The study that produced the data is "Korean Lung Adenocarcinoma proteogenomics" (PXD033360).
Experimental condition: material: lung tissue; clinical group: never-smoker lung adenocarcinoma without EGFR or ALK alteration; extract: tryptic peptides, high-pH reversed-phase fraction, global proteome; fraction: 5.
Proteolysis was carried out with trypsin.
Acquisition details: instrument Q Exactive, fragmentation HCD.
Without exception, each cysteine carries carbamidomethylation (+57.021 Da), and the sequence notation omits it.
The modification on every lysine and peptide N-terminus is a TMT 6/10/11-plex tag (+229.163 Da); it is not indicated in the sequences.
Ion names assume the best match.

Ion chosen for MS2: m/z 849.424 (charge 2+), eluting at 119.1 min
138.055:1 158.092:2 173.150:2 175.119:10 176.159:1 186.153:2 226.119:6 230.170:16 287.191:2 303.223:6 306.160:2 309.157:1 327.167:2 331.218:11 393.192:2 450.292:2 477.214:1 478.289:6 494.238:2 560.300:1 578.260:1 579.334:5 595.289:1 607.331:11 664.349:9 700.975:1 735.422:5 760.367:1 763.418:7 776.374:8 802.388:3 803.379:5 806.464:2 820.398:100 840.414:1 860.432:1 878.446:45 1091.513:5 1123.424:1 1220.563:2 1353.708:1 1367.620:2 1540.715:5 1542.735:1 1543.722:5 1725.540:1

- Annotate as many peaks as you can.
  y1-NH3+	158.092
y1+	175.119
int PQ	226.119
tag ion	230.170
a1+	303.223
y2+	306.160
int PQT-H2O	309.157
int PQT	327.167
b1+	331.218
y3+	393.192
a2+	450.292
y4-NH3+	477.214
b2+	478.289
y4+	494.238
y5-NH3+	578.260
a3+	579.334
y5+	595.289
b3+	607.331
b4+	664.349
a5+	735.422
b5+	763.418
y7-H2O+	802.388
y7-NH3+	803.379
y7+	820.398
precursor-H2O++	840.414
b6-H2O+	860.432
b6+	878.446
y10+	1091.513
y11+	1220.563
y12+	1367.620

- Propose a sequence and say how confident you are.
  TFEGVDPQTTSMR (confidence 99%)

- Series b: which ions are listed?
  b1, b2, b3, b4, b5 and b6.

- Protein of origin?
  Rab GDP dissociation inhibitor alpha (GDI1, P31150), residues 157 to 169.

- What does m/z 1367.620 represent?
  The peak at m/z 1367.620 belongs to y12+, i.e. the last 12 residues (FEGVDPQTTSMR), charge 1+.